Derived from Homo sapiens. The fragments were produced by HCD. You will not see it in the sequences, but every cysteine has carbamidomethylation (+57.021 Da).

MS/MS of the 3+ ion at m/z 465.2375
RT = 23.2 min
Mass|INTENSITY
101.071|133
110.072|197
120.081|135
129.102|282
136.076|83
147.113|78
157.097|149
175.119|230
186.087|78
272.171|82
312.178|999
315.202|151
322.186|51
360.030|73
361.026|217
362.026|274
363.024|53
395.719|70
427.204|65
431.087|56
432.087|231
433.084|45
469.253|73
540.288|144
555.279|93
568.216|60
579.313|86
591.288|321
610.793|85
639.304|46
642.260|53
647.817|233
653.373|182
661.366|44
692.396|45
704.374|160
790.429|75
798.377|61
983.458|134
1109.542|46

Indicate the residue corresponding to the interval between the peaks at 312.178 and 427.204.
Peak-to-peak difference 115.026; matches aspartate (D), residue mass 115.027.

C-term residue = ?
That is arginine (R).

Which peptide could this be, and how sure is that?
{"VGQGDFHLLDHR": 0.99}

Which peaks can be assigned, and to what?
101.071: immonium Q, 110.072: immonium H, 120.081: immonium F, 129.102: a2, 157.097: b2, 175.119: y1, 186.087: int(GQ), 312.178: y2, 395.719: y6++, 427.204: y3, 469.253: y7++, 540.288: y4, 555.279: y9++, 610.793: y10-NH3++, 639.304: y11-NH3++, 647.817: y11++, 653.373: y5, 790.429: y6, 1109.542: y9